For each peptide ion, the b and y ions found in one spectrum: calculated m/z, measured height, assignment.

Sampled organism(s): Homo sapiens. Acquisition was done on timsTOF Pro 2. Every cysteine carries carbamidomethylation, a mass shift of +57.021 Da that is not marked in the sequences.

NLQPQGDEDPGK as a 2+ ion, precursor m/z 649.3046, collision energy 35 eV
(942.416,6250) "y9"
(845.364,3333) "y8"
(717.305,7222) "y7"
(660.284,6665) "y6"
(545.257,6113) "y5"
(453.246,7085) "b4"
(356.193,10000) "b3"
(301.187,8335) "y3"

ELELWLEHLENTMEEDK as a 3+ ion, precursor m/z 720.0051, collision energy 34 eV
(1374.584,2913) "y11"
(1245.542,633) "y10"
(1108.483,3291) "y9"
(1050.526,1709) "b8"
(1014.983,4746) "y16++"
(995.399,3418) "y8"
(958.441,6201) "y15++"
(893.919,5190) "y14++"
(866.356,2722) "y7"
(837.377,10000) "y13++"
(752.313,1456) "y6"
(744.338,4368) "y12++"
(687.796,6265) "y11++"
(671.340,2974) "b5"
(651.265,3418) "y5"
(623.274,2786) "y10++"
(582.308,3101) "b9++"
(520.225,2974) "y4"
(485.261,2595) "b4"
(391.182,4810) "y3"
(376.660,4050) "y6++"
(372.177,4114) "b3"
(262.140,4177) "y2"

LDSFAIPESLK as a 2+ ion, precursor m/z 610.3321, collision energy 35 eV
(1106.573,1700) "y10"
(991.546,1936) "y9"
(904.514,1173) "y8"
(757.445,3784) "y7"
(686.408,2639) "y6"
(573.324,10000) "y5"
(534.256,2112) "b5"
(476.271,997) "y4"
(347.229,2405) "y3"
(316.150,2698) "b3"
(229.118,3635) "b2"

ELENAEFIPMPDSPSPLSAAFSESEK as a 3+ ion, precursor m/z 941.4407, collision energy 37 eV
(1473.657,4792) "b13"
(1386.625,3958) "b12"
(1349.658,5312) "y13"
(1174.545,3750) "b10"
(1165.573,6772) "y11"
(995.477,4480) "y19++"
(955.437,5835) "y9"
(946.452,9272) "b8"
(938.935,8960) "y18++"
(890.409,9688) "y17++"
(833.368,5938) "b7"
(824.889,7085) "y16++"
(797.368,6353) "y7"
(726.330,5210) "y6"
(718.849,3438) "y14++"
(686.299,7085) "b6"
(675.333,10000) "y13++"
(583.290,1042) "y11++"
(492.230,5522) "y4"

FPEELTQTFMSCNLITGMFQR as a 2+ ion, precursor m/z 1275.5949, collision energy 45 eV
(1326.629,1727) "y11"
(1311.593,6182) "b11"
(946.452,6548) "b8"
(852.440,3818) "y7"
(845.404,5454) "b7"
(739.356,4636) "y6"
(616.298,4363) "b5"
(503.214,1909) "b4"
(450.246,5820) "y3"
(303.178,10000) "y2"

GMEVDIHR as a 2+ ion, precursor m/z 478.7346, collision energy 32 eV
(899.440,6880) "y7"
(768.400,4194) "y6"
(639.357,6558) "y5"
(540.289,4087) "y4"
(425.262,10000) "y3"

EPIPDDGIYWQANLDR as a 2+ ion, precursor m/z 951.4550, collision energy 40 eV
(1350.644,2593) "y11"
(1178.595,6050) "y9"
(1065.511,7036) "y8"
(902.448,7158) "y7"
(837.399,7036) "b8"
(716.369,9507) "y6"
(588.310,5308) "y5"
(517.273,9878) "y4"
(403.230,10000) "y3"

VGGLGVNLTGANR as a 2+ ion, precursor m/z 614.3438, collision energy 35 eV
(1128.612,1202) "y12"
(1014.569,2405) "y10"
(901.485,492) "y9"
(844.464,2350) "y8"
(811.467,3225) "b9"
(745.395,6118) "y7"
(710.420,3005) "b8"
(631.352,3552) "y6"
(597.336,3552) "b7"
(518.268,5083) "y5"
(417.220,601) "y4"
(384.224,10000) "b5"
(360.199,492) "y3"
(327.203,3442) "b4"

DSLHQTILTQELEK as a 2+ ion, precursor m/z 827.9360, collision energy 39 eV
(1202.663,3000) "y10"
(1009.531,5112) "b9"
(973.556,10000) "y8"
(908.484,3555) "b8"
(860.472,6221) "y7"
(747.388,3000) "y6"
(646.341,6445) "y5"
(581.268,4443) "b5"
(453.209,4333) "b4"

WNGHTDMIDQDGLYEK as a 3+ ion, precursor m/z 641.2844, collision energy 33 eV
(1427.636,1117) "y12"
(1211.561,1117) "y10"
(1080.521,2842) "y9"
(1070.436,3960) "b9"
(967.437,4670) "y8"
(868.383,1015) "y15++"
(852.410,1066) "y7"
(842.325,3147) "b7"
(782.851,2539) "y13++"
(724.351,10000) "y6"
(711.284,2030) "b6"
(609.324,2639) "y5"
(596.258,2234) "b5"
(552.303,4924) "y4"
(495.210,3909) "b4"
(439.219,457) "y3"
(358.151,3452) "b3"
(276.655,5278) "y4++"
(276.155,2893) "y2"

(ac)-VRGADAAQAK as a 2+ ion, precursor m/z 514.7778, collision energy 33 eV
(882.443,10000) "b9"
(731.368,5820) "y8"
(683.347,7363) "b7"
(674.347,6089) "y7"
(488.283,2546) "y5"
(355.209,5273) "b3"
(346.208,6362) "y3"

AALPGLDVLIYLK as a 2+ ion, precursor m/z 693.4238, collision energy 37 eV
(1243.766,2192) "y11"
(1130.682,8599) "y10"
(1033.629,5527) "y9"
(976.608,4648) "y8"
(863.524,789) "y7"
(748.497,4036) "y6"
(649.428,2018) "y5"
(536.344,4385) "y4"
(423.260,4124) "y3"
(260.197,10000) "y2"

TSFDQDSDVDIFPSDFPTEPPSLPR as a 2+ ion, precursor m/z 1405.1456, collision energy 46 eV
(1439.717,9355) "y13"
(1370.575,10000) "b12"
(1223.506,2581) "b11"
(1140.605,1774) "y10"
(896.327,8066) "b8"
(781.300,8550) "b7"
(666.393,4517) "y6"